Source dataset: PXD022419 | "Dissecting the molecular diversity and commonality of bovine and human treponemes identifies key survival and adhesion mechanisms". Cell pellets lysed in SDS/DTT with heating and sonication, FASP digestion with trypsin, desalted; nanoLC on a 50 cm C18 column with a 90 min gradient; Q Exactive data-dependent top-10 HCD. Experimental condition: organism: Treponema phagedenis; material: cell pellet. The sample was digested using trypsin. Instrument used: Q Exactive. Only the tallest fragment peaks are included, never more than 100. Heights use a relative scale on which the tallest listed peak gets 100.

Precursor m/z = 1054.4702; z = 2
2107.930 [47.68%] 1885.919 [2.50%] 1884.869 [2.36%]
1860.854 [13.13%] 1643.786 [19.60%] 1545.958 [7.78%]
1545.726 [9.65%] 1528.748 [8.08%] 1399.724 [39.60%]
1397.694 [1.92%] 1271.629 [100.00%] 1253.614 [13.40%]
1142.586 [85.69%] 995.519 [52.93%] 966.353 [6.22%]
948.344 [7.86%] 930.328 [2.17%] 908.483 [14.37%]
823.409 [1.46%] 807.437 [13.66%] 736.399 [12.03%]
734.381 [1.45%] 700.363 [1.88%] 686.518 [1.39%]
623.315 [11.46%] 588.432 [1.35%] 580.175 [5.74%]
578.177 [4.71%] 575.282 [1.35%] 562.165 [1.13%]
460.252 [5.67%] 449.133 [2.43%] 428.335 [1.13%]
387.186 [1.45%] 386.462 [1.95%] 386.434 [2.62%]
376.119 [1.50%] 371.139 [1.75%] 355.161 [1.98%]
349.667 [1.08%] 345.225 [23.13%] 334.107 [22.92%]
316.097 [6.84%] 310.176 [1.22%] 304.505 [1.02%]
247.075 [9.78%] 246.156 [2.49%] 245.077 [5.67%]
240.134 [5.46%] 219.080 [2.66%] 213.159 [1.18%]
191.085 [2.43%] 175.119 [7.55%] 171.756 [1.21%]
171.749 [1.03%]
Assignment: MDSMDEKEFSTALYDVAR
Confidence: 0.99
Theoretical neutral mass: 2106.9238 Da
Bonds covered: 16 of 17
Measured neutral mass: 2106.926 Da
Order taken from the database: M1-D2
Fragment annotation: y1 at 175.119; a2 at 219.080; internal-DE at 245.077; y2 at 246.156; b2 at 247.075; b3-H2O at 316.097; b3 at 334.107; y3 at 345.225; internal-MDE at 376.119; internal-EKE at 387.186; internal-DSMD at 449.133; y4 at 460.252; b5-H2O at 562.165; b5 at 580.175; y5 at 623.315; y12 2+ at 700.363; y6 at 736.399; y7 at 807.437; y8 at 908.483; b8-H2O at 948.344; b8 at 966.353; y9 at 995.519; y10 at 1142.586; y11-H2O at 1253.614; y11 at 1271.629; y12 at 1399.724; y14 at 1643.786; parent at 2107.930